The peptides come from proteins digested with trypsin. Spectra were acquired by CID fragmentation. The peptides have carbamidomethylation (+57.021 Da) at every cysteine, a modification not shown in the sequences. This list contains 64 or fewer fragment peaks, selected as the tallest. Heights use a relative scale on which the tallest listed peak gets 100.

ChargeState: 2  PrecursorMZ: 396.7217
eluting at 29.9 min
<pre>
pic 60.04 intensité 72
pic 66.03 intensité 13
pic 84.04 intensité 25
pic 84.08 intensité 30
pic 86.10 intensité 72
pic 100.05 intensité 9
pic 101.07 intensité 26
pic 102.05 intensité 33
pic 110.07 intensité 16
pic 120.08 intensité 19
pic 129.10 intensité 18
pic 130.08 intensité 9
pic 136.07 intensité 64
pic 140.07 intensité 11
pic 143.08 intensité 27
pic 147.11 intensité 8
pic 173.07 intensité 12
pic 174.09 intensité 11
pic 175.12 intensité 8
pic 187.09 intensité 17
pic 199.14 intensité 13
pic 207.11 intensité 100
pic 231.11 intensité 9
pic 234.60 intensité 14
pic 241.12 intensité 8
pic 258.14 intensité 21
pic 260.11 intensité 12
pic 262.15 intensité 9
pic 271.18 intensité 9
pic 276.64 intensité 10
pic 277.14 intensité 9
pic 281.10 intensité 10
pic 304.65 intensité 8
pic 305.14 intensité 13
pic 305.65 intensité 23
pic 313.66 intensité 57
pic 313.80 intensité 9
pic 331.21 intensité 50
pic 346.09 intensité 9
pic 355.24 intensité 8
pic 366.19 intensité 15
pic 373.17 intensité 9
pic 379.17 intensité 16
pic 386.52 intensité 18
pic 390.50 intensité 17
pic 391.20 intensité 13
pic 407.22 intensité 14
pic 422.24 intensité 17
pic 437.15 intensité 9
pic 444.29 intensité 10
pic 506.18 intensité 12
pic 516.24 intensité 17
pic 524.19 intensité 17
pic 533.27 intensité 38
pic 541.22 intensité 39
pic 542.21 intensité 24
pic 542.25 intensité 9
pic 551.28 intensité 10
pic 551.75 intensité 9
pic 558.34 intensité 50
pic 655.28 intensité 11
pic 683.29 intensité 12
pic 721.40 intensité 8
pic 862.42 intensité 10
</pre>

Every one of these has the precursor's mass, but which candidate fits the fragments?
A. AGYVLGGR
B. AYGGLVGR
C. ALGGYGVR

Best fit: B
The b and y ions that match come to 3 for A, 5 for B and 3 for C.

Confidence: strong
Interpreted peaks: 86.10 = imm L/I, 136.07 = imm Y, 175.12 = y1, 207.11 = a2, 331.21 = y3, 391.20 = internal YGGL, 444.29 = y4, 558.34 = y6, 721.40 = y7